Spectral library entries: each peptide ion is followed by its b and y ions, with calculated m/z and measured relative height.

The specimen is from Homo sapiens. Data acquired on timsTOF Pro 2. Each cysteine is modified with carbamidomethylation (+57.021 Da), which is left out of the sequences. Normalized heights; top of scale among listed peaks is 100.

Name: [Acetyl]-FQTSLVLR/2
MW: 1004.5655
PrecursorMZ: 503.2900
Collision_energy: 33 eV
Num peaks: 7
288.203 55 y2
387.271 100 y3
500.355 70 y4
506.225 46 b4
619.309 54 b5
718.377 54 b6
831.461 8 b7

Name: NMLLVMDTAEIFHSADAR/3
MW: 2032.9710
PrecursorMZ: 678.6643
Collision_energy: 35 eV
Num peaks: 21
246.091 34 b2
246.156 78 y2
359.175 54 b3
361.183 30 y3
432.220 23 y4
472.259 13 b4
519.252 42 y5
558.775 48 y10++
609.299 57 y11++
656.311 7 y6
666.813 36 y12++
732.333 59 y13++
781.867 55 y14++
803.379 100 y7
837.405 8 b15++
838.409 27 y15++
916.464 34 y8
1045.506 45 y9
1116.543 85 y10
1217.591 37 y11
1332.618 44 y12

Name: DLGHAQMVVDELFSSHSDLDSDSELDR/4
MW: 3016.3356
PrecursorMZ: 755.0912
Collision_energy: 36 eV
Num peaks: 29
290.146 82 y2
423.199 10 b4
426.705 70 b8++
494.236 77 b5
532.273 64 y4
598.274 51 b11++
619.305 67 y5
622.294 29 b6
694.800 61 y12++
734.332 12 y6
738.316 89 y13++
753.335 46 b7
781.832 100 y14++
821.364 66 y7
852.403 63 b8
855.366 61 y15++
911.908 11 y16++
936.391 77 y8
951.472 64 b9
976.429 65 y17++
984.941 54 b18++
1033.943 73 y18++
1049.475 36 y9
1066.499 47 b10
1083.477 62 y19++
1164.501 22 y10
1243.542 64 b23++
1251.534 22 y11
1298.079 21 y23++

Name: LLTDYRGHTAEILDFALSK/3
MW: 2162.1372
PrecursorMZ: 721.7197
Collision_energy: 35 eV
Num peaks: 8
478.751 98 b8++
629.315 61 b11++
680.361 57 y6
685.857 38 b12++
860.954 36 y15++
908.965 100 b16++
968.992 94 y17++
1035.572 74 y9

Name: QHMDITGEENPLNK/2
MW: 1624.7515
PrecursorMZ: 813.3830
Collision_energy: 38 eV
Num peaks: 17
261.156 69 y2
397.165 93 b3
471.293 46 y4
512.192 100 b4
585.336 66 y5
625.276 32 b5
714.378 59 y6
843.421 69 y7
900.442 73 y8
912.388 50 b8
1001.490 69 y9
1041.431 38 b9
1114.574 71 y10
1155.474 39 b10
1229.601 56 y11
1360.641 58 y12
1365.610 17 b12

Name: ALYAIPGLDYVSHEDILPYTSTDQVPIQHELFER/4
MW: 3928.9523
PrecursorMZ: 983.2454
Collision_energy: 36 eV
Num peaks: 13
348.192 59 b3
419.229 83 b4
532.313 100 b5
584.809 50 y9++
629.366 34 b6
849.926 44 y14++
879.441 96 b16++
958.474 37 y7
1030.508 70 y17++
1168.611 23 y9
1210.605 20 b22++
1265.627 48 y21++
1267.679 35 y10

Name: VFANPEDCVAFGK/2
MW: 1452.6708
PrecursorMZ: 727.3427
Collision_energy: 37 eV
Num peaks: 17
247.144 23 b2
318.181 100 b3
351.203 27 y3
422.240 37 y4
432.224 34 b4
521.308 44 y5
658.320 14 b6
681.339 20 y6
796.366 54 y7
925.408 37 y8
933.377 42 b8
1022.461 85 y9
1032.446 23 b9
1103.483 14 b10
1136.504 19 y10
1207.541 42 y11
1354.610 6 y12

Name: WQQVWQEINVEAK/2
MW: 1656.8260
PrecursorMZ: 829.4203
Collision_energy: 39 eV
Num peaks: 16
218.150 33 y2
315.145 100 b2
347.193 23 y3
443.204 47 b3
542.272 16 b4
560.304 42 y5
673.388 36 y6
728.352 29 b5
802.430 7 y7
856.410 9 b6
930.489 25 y8
985.453 21 b7
1098.537 16 b8
1116.568 16 y9
1215.637 4 y10
1343.695 15 y11

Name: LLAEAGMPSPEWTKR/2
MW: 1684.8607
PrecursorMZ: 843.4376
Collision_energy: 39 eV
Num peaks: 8
227.175 85 b2
498.292 47 b5
555.314 90 b6
816.436 88 y6
903.468 64 y7
1188.583 100 y10
1259.620 50 y11
1459.700 51 y13

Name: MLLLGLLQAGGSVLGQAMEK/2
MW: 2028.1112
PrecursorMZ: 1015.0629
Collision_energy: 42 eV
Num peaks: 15
358.216 91 b3
407.196 61 y3
478.233 56 y4
528.321 75 b5
641.405 41 b6
663.313 22 y6
754.490 100 b7
776.397 35 y7
882.548 81 b8
953.585 43 b9
1019.519 15 y10
1076.541 48 y11
1147.578 33 y12
1275.636 60 y13
1388.720 18 y14

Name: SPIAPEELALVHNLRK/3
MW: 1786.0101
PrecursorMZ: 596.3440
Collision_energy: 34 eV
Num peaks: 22
298.176 19 b3
303.214 50 y2
369.213 5 b4
416.298 40 y3
530.341 28 y4
532.340 23 y9++
629.346 12 b12++
661.383 72 y11++
667.400 32 y5
709.909 42 y12++
724.351 41 b7
745.428 35 y13++
766.468 100 y6
801.970 51 y14++
837.435 24 b8
850.496 20 y15++
879.552 6 y7
950.589 29 y8
1063.673 14 y9
1120.625 12 b11
1192.716 31 y10
1418.811 21 y12

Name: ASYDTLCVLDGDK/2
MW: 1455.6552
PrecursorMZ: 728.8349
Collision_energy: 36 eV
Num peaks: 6
538.214 82 b5
646.341 92 y6
806.371 100 y7
919.455 71 y8
1020.503 51 y9
1135.530 85 y10

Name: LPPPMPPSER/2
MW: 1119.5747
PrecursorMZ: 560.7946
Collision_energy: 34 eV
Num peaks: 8
308.197 42 b3
488.246 34 y4
536.290 37 b5
585.299 100 y5
716.340 28 y6
813.392 52 y7
910.445 91 y8
1007.498 6 y9